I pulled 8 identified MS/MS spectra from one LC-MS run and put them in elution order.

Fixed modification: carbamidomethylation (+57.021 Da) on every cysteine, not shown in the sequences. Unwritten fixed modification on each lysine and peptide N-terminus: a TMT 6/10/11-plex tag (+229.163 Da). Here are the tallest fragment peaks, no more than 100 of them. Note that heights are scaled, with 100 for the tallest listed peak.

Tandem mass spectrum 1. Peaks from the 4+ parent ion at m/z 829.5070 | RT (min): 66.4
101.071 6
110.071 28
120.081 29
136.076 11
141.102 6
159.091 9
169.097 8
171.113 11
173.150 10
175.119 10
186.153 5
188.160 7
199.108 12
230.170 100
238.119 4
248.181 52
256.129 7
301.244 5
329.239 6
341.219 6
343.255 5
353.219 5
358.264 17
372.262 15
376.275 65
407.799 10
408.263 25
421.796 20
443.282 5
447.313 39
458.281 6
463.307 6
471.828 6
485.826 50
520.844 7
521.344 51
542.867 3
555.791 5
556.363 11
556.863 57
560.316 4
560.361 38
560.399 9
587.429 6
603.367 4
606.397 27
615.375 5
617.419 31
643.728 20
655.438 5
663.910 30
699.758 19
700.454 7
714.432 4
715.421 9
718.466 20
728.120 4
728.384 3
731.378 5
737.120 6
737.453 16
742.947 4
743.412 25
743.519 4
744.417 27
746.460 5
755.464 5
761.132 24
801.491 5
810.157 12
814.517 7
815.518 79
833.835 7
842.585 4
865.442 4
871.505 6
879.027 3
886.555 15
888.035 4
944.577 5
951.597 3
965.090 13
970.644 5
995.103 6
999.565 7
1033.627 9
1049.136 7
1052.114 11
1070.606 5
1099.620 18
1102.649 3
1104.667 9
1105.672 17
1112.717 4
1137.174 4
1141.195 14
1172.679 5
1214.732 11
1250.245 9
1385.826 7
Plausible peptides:
1) KGVVQAAVDTGSKPAIAFAPTGLAK picked at isotope +1, secure
Chemical formula: C140[13C]16H261N33[15N]4O40; Monoisotopic mass: 3312.9945 Da; Intensity explained: 70%; Cleavages seen: 21 of 24; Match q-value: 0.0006; Observed mass: 3313.999 Da (M+1 peak)
Explained peaks: y1 at 376.275 | y2 at 447.313 | y3 at 560.399 | y4 at 617.419 | y5 at 718.466 | y6 at 815.518 | y6++ at 408.263 | y7 at 886.555 | y8 at 1033.627 | y9 at 1104.667 | y12 at 1385.826 | y17++ at 1052.114 | y19++ at 1137.174 | y20++ at 1172.679 | b1 at 587.429 | b3 at 743.519 | b3++ at 372.262 | b4 at 842.585 | b4++ at 421.796 | b5 at 970.644 | b5++ at 485.826 | b6++ at 521.344 | b7 at 1112.717 | b7++ at 556.863 | b8++ at 606.397 | b9++ at 663.910 | b10++ at 714.432 | b11++ at 742.947 | b13++ at 965.090 | b13+++ at 643.728 | b15++ at 1049.136 | b15+++ at 699.758 | b16++ at 1105.672 | b16+++ at 737.453 | b17++ at 1141.195 | b17+++ at 761.132 | b18++ at 1214.732 | b18+++ at 810.157 | b19++ at 1250.245 | b19+++ at 833.835 | y1-H2O at 358.264 | y5-H2O at 700.454 | int(PA-CO) at 141.102 | int(PA) at 169.097 | int(AV) at 171.113 | int(PT) at 199.108 | int(PTG-H2O) at 238.119 | int(PTG) at 256.129 | int(PAIA) at 353.219 | int(TGSK) at 603.367 | imm Q at 101.071 | imm F at 120.081 | cleaved tag at 230.170

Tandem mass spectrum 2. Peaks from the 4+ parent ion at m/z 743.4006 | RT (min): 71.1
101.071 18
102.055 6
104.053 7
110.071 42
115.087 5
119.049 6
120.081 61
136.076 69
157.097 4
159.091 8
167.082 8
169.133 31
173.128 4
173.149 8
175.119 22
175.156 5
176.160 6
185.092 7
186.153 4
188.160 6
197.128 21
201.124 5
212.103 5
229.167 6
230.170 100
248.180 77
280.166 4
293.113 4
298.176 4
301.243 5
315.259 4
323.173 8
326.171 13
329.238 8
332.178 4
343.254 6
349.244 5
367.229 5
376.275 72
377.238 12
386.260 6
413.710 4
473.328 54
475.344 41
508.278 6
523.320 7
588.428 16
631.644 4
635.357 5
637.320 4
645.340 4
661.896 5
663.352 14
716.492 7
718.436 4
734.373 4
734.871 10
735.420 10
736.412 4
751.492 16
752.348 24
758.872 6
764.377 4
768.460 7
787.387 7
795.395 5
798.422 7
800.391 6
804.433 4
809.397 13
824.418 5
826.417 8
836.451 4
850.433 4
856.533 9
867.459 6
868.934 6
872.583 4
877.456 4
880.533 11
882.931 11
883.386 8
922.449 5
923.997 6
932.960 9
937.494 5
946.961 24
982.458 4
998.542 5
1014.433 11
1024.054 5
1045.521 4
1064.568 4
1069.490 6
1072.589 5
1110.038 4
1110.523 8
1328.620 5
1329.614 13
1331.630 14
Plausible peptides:
1) VGHIGMYRDEETFQPVEYLVK picked at isotope +2, secure
Chemical formula: C130[13C]8H212N30[15N]2O38S; Monoisotopic mass: 2967.5570 Da; Intensity explained: 46%; Cleavages seen: 12 of 20; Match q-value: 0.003; Observed mass: 2969.573 Da (M+2 peak)
Explained peaks: y1 at 376.275 | y2 at 475.344 | y3 at 588.428 | y4 at 751.492 | y5 at 880.533 | b1 at 329.238 | b2 at 386.260 | b3 at 523.320 | b11++ at 758.872 | b12++ at 809.397 | b13++ at 882.931 | b14++ at 946.961 | b14+++ at 631.644 | b12-H2O++ at 800.391 | a1 at 301.243 | int(PVE) at 326.171 | imm Q at 101.071 | imm E at 102.055 | imm M at 104.053 | imm H at 110.071 | imm F at 120.081 | imm Y at 136.076 | cleaved tag at 230.170

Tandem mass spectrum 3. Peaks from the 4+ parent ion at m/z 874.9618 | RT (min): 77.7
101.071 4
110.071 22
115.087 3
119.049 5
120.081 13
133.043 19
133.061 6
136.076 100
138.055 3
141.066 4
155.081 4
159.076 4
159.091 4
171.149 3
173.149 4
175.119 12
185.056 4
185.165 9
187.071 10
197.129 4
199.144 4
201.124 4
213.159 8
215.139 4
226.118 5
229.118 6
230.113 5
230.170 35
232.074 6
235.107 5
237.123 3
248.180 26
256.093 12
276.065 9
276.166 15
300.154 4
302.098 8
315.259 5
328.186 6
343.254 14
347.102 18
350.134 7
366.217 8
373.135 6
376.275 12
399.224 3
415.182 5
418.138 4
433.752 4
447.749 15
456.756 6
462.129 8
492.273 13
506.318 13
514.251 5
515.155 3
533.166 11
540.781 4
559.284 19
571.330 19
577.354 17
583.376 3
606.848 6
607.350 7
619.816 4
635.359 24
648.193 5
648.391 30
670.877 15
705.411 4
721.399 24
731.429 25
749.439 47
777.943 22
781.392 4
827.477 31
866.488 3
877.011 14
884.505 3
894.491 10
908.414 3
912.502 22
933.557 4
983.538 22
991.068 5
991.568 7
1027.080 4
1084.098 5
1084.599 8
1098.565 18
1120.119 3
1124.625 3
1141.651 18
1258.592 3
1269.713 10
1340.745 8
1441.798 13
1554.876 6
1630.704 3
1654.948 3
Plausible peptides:
1) IYAATYADCADADLVVITAGAPQKPGETR picked at isotope +1, secure
Chemical formula: C148[13C]8H249N37[15N]2O49S; Monoisotopic mass: 3494.8121 Da; Intensity explained: 79%; Cleavages seen: 23 of 28; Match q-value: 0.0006; Observed mass: 3495.818 Da (M+1 peak)
Explained peaks: y1 at 175.119 | y2 at 276.166 | y5 at 559.284 | y8 at 1141.651 | y8++ at 571.330 | y9++ at 606.848 | y10 at 1269.713 | y10++ at 635.359 | y11 at 1340.745 | y11++ at 670.877 | y12 at 1441.798 | y12++ at 721.399 | y13 at 1554.876 | y13++ at 777.943 | y14++ at 827.477 | y15++ at 877.011 | y16++ at 933.557 | y17++ at 991.068 | y19++ at 1084.098 | b1 at 343.254 | b2 at 506.318 | b3 at 577.354 | b4 at 648.391 | b5 at 749.439 | b6 at 912.502 | b7 at 983.538 | b8 at 1098.565 | b9 at 1258.592 | y8-NH3 at 1124.625 | b5-H2O at 731.429 | b6-H2O at 894.491 | a1 at 315.259 | a6 at 884.505 | int(PG) at 155.081 | int(AD-CO) at 159.076 | int(VV-CO) at 171.149 | int(LV-CO) at 185.165 | int(AD) at 187.071 | int(IT-H2O) at 197.129 | int(VV) at 199.144 | int(DL-CO) at 201.124 | int(LV) at 213.159 | int(IT) at 215.139 | int(PQ) at 226.118 | int(DL) at 229.118 | int(TAG) at 230.113 | int(CA) at 232.074 | int(YA) at 235.107 | int(DC) at 276.065 | int(ADL) at 300.154 | int(DAD) at 302.098 | int(DLV) at 328.186 | int(ADC) at 347.102 | int(YAD) at 350.134 | int(ADAD) at 373.135 | int(ADLV) at 399.224 | int(DADL) at 415.182 | int(ADCA) at 418.138 | int(DCAD) at 462.129 | int(PQK) at 583.376 | int(PQKPGE) at 866.488 | imm Q at 101.071 | imm C(cam) at 133.043 | imm Y at 136.076 | cleaved tag at 230.170 | y9++ isotope at 607.350 | y17++ isotope at 991.568 | y19++ isotope at 1084.599

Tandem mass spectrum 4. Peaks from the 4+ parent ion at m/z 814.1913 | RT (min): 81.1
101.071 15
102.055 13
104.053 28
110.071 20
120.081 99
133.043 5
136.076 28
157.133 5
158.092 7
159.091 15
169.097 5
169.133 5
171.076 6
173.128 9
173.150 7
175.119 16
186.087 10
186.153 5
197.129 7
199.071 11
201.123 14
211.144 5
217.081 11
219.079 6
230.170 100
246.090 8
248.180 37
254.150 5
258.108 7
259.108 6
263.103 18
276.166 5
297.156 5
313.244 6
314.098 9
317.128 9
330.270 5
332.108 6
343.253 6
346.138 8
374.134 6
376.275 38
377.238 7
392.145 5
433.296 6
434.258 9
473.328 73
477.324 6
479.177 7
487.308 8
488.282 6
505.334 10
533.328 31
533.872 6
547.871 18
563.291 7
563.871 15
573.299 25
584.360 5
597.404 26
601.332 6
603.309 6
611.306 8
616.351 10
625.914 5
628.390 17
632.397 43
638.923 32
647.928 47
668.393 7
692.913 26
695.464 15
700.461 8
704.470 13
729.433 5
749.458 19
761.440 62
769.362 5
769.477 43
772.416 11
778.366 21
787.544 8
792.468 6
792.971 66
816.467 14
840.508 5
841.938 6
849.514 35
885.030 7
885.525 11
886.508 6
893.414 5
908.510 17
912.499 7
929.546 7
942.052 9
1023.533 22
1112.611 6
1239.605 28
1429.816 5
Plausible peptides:
1) FGVVEFDTDMNAISIEEKPAQPK picked at isotope +1, secure
Chemical formula: C138[13C]12H237N30[15N]3O44S; Monoisotopic mass: 3251.7357 Da; Intensity explained: 64%; Cleavages seen: 19 of 22; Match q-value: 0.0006; Observed mass: 3252.736 Da (M+1 peak)
Explained peaks: y1 at 376.275 | y2 at 473.328 | y5 at 769.477 | y6++ at 563.871 | y7++ at 628.390 | y8++ at 692.913 | y9++ at 749.458 | y10++ at 792.971 | y11++ at 849.514 | y12++ at 885.030 | y13++ at 942.052 | b1 at 377.238 | b2 at 434.258 | b3 at 533.328 | b4 at 632.397 | b5 at 761.440 | b6 at 908.510 | b7 at 1023.533 | b9 at 1239.605 | y3-NH3 at 584.360 | y11-H2O++ at 840.508 | a3 at 505.334 | int(NA-CO) at 158.092 | int(PA) at 169.097 | int(IS-CO) at 173.128 | int(NA) at 186.087 | int(DT-H2O) at 199.071 | int(IS) at 201.123 | int(DT) at 217.081 | int(MN) at 246.090 | int(FD) at 263.103 | int(PAQ) at 297.156 | int(DTD-H2O) at 314.098 | int(MNA) at 317.128 | int(DTD) at 332.108 | int(EFD-H2O) at 374.134 | int(EFD) at 392.145 | int(FDTD) at 479.177 | int(EK) at 487.308 | int(EEK) at 616.351 | int(IEEK) at 729.433 | imm Q at 101.071 | imm E at 102.055 | imm M at 104.053 | imm F at 120.081 | cleaved tag at 230.170 | y12++ isotope at 885.525

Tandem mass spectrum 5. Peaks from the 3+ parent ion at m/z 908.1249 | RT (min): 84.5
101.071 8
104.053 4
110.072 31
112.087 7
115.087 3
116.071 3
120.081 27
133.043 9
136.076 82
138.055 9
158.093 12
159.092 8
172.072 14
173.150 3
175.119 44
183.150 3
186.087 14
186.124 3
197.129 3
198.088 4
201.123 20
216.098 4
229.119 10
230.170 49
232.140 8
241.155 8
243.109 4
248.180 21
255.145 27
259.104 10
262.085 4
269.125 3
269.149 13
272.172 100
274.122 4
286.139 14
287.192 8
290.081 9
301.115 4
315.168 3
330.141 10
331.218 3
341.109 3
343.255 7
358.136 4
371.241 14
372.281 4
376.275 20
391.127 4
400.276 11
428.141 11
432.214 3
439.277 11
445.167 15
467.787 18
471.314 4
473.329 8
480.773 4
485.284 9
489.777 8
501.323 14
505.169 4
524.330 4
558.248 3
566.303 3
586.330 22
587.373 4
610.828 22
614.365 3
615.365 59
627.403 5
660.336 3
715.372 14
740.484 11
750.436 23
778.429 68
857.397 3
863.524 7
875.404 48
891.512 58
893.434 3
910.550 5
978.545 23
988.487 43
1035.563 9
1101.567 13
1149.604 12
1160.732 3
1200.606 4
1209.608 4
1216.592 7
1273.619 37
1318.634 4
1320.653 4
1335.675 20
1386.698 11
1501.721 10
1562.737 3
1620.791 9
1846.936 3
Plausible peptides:
1) GLTNYLSGNADLGDIICETNVPR picked at isotope +1, secure
Chemical formula: C113[13C]4H190N31[15N]O40S; Monoisotopic mass: 2720.3642 Da; Intensity explained: 75%; Cleavages seen: 22 of 22; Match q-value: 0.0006; Observed mass: 2721.353 Da (M+1 peak)
Explained peaks: y1 at 175.119 | y2 at 272.172 | y3 at 371.241 | y3++ at 186.124 | y4 at 485.284 | y5 at 586.330 | y6 at 715.372 | y7 at 875.404 | y8 at 988.487 | y9 at 1101.567 | y10 at 1216.592 | y11 at 1273.619 | y12 at 1386.698 | y13 at 1501.721 | b1 at 287.192 | b2 at 400.276 | b3 at 501.323 | b4 at 615.365 | b5 at 778.429 | b6 at 891.512 | b7 at 978.545 | b8 at 1035.563 | b9 at 1149.604 | b11 at 1335.675 | b14 at 1620.791 | y1-NH3 at 158.093 | y2-NH3 at 255.145 | y7-H2O at 857.397 | b11-NH3 at 1318.634 | a2 at 372.281 | a3 at 473.329 | a4 at 587.373 | a5 at 750.436 | int(GN) at 172.072 | int(NA) at 186.087 | int(VP) at 197.129 | int(TN-H2O) at 198.088 | int(LS) at 201.123 | int(TN) at 216.098 | int(DL) at 229.119 | int(GNA) at 243.109 | int(SGN) at 259.104 | int(CE-CO) at 262.085 | int(IC) at 274.122 | int(DLG) at 286.139 | int(CE) at 290.081 | int(NAD) at 301.115 | int(TNV) at 315.168 | int(SGNA) at 330.141 | int(GNAD) at 358.136 | int(CET) at 391.127 | int(CETN) at 505.169 | imm R-NH3 at 112.087 | imm C(cam) at 133.043 | imm Y at 136.076 | cleaved tag at 230.170

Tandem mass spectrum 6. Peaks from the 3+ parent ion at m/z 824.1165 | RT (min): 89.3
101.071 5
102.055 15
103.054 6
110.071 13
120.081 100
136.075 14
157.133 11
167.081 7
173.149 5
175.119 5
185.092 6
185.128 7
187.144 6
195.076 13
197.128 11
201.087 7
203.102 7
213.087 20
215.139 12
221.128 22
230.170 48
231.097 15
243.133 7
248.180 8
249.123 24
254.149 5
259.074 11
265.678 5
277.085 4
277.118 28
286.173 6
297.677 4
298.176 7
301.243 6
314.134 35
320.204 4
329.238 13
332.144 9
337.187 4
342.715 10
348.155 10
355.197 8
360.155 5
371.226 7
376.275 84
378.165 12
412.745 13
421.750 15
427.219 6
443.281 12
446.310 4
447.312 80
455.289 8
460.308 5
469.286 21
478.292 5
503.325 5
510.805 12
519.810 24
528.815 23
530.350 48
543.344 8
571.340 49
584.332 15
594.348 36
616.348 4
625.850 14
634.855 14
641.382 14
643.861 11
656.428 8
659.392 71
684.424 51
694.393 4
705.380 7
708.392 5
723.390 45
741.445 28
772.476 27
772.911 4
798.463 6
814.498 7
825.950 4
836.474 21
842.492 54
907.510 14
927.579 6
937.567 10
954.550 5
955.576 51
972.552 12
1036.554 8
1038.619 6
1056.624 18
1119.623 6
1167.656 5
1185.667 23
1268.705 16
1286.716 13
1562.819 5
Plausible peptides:
1) VNQIGTLTETFEAIEM(+15.99)AK picked at isotope +1, secure
Chemical formula: C103[13C]8H183N23[15N]2O35S; Monoisotopic mass: 2468.3238 Da; Intensity explained: 78%; Cleavages seen: 17 of 17; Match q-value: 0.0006; Observed mass: 2469.328 Da (M+1 peak)
Explained peaks: y1 at 376.275 | y2 at 447.312 | y3 at 594.348 | y3++ at 297.677 | y4 at 723.390 | y5 at 836.474 | y6 at 907.510 | y7 at 1036.554 | b1 at 329.238 | b2 at 443.281 | b3 at 571.340 | b4 at 684.424 | b5 at 741.445 | b6 at 842.492 | b7 at 955.576 | b8 at 1056.624 | b9 at 1185.667 | b10 at 1286.716 | b12 at 1562.819 | y3-CH4SO at 530.350 | y3-CH4SO++ at 265.678 | y4-CH4SO at 659.392 | y4-H2O at 705.380 | y5-CH4SO at 772.476 | y7-CH4SO at 972.552 | y8-CH4SO at 1119.623 | b7-H2O at 937.567 | b8-H2O at 1038.619 | b9-H2O at 1167.656 | b10-H2O at 1268.705 | a1 at 301.243 | a3 at 543.344 | a4 at 656.428 | a6 at 814.498 | a7 at 927.579 | int(AI-CO) at 157.133 | int(AI) at 185.128 | int(TL-CO) at 187.144 | int(TL-H2O) at 197.128 | int(EA) at 201.087 | int(TE-CO) at 203.102 | int(TE-H2O) at 213.087 | int(TL) at 215.139 | int(TF-CO) at 221.128 | int(TE) at 231.097 | int(IE) at 243.133 | int(TF) at 249.123 | int(EM(+15.99)-H2O) at 259.074 | int(EM(+15.99)) at 277.085 | int(FE) at 277.118 | int(TET-H2O) at 314.134 | int(TET) at 332.144 | int(FEA) at 348.155 | int(ETF-H2O) at 360.155 | int(ETF) at 378.165 | imm Q at 101.071 | imm E at 102.055 | imm F at 120.081 | cleaved tag at 230.170 | y3++ isotope at 298.176

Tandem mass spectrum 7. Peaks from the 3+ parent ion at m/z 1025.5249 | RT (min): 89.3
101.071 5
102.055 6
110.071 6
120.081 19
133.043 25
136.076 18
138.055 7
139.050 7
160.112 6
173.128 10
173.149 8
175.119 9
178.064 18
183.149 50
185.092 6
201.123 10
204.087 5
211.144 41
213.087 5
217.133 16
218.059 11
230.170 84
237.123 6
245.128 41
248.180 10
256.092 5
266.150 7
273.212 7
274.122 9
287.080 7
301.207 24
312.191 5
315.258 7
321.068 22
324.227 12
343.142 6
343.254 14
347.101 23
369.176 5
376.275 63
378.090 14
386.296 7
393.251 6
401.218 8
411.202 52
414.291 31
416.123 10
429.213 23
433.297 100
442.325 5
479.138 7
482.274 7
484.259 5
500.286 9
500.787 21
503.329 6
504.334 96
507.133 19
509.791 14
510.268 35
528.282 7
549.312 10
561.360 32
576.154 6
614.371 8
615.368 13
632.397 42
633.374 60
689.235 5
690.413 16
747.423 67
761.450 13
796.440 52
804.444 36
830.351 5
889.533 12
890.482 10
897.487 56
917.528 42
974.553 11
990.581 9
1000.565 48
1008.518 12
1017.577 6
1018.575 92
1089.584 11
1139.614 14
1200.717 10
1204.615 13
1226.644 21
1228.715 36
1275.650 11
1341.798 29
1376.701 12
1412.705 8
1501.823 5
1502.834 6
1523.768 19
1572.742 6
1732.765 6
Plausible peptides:
1) AIFAN(+0.98)GLTPIICCGESLETYEAGK picked at isotope +1, probable
Chemical formula: C130[13C]8H219N29[15N]2O43S2; Monoisotopic mass: 3072.5554 Da; Intensity explained: 71%; Cleavages seen: 20 of 23; Observed mass: 3073.553 Da (M+1 peak)
Explained peaks: y1 at 376.275 | y2 at 433.297 | y3 at 504.334 | y4 at 633.374 | y5 at 796.440 | y6 at 897.487 | y8 at 1139.614 | y9 at 1226.644 | y11 at 1412.705 | y12 at 1572.742 | y13 at 1732.765 | b1 at 301.207 | b2 at 414.291 | b3 at 561.360 | b4 at 632.397 | b5 at 747.423 | b6 at 804.444 | b7 at 917.528 | b8 at 1018.575 | b10 at 1228.715 | b11 at 1341.798 | b12 at 1501.823 | y4-H2O at 615.368 | y7-H2O at 1008.518 | b8-H2O at 1000.565 | a1 at 273.212 | a2 at 386.296 | a7 at 889.533 | a8 at 990.581 | a10 at 1200.717 | int(SL-CO) at 173.128 | int(PI-CO) at 183.149 | int(SL) at 201.123 | int(PI) at 211.144 | int(CG) at 218.059 | int(IC) at 274.122 | int(LTP) at 312.191 | int(CC) at 321.068 | int(PII) at 324.227 | int(CGE) at 347.101 | int(CCG) at 378.090 | int(PIIC) at 484.259 | int(CCGE) at 507.133 | imm E at 102.055 | imm F at 120.081 | imm C(cam) at 133.043 | imm Y at 136.076 | cleaved tag at 230.170 | b12 isotope at 1502.834

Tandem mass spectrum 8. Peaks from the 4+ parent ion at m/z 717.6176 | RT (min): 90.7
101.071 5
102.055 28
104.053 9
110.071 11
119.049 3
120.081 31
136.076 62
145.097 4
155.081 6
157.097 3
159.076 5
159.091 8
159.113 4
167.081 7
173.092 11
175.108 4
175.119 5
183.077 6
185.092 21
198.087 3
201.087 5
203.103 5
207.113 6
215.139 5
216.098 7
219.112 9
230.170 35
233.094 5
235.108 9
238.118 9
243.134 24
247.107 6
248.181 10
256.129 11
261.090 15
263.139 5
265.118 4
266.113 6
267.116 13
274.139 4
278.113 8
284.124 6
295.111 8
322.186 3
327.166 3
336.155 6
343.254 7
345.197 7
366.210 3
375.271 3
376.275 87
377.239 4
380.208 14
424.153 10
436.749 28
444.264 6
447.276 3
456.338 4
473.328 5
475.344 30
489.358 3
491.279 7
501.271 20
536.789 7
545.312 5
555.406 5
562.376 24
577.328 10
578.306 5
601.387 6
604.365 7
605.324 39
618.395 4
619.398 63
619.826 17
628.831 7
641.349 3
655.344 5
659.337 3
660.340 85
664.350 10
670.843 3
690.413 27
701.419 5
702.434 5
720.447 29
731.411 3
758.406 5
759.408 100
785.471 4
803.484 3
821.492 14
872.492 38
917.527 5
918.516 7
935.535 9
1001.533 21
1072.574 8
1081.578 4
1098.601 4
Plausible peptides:
1) DVTDVLEATTAYMEYNTTGSVK picked at isotope +1, secure
Chemical formula: C119[13C]8H202N26[15N]2O44S; Monoisotopic mass: 2865.4360 Da; Intensity explained: 72%; Cleavages seen: 16 of 21; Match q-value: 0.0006; Observed mass: 2866.441 Da (M+1 peak)
Explained peaks: y1 at 376.275 | y2 at 475.344 | y3 at 562.376 | y4 at 619.398 | y5 at 720.447 | y6 at 821.492 | y7 at 935.535 | y8 at 1098.601 | b1 at 345.197 | b2 at 444.264 | b3 at 545.312 | b4 at 660.340 | b5 at 759.408 | b6 at 872.492 | b7 at 1001.533 | b8 at 1072.574 | y4-H2O at 601.387 | y5-H2O at 702.434 | y6-H2O at 803.484 | y7-H2O at 917.527 | y7-NH3 at 918.516 | y8-NH3 at 1081.578 | y9-H2O++ at 605.324 | y10-H2O++ at 670.843 | a5 at 731.411 | int(AT-CO) at 145.097 | int(AT-H2O) at 155.081 | int(TG) at 159.076 | int(AT) at 173.092 | int(TT-CO) at 175.108 | int(EA-H2O) at 183.077 | int(TT-H2O) at 185.092 | int(NT-H2O) at 198.087 | int(EA) at 201.087 | int(TT) at 203.103 | int(AY-CO) at 207.113 | int(LE-CO) at 215.139 | int(NT) at 216.098 | int(ME-CO) at 233.094 | int(AY) at 235.108 | int(LE) at 243.134 | int(ATT-H2O) at 256.129 | int(ME) at 261.090 | int(YM-CO) at 267.116 | int(ATT) at 274.139 | int(YN) at 278.113 | int(YM) at 295.111 | int(TAY) at 336.155 | int(YME) at 424.153 | imm E at 102.055 | imm M at 104.053 | imm Y at 136.076 | cleaved tag at 230.170

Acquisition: Proteins were digested with trypsin. The peptide ions were fragmented by HCD; the mass spectrometer was Q Exactive.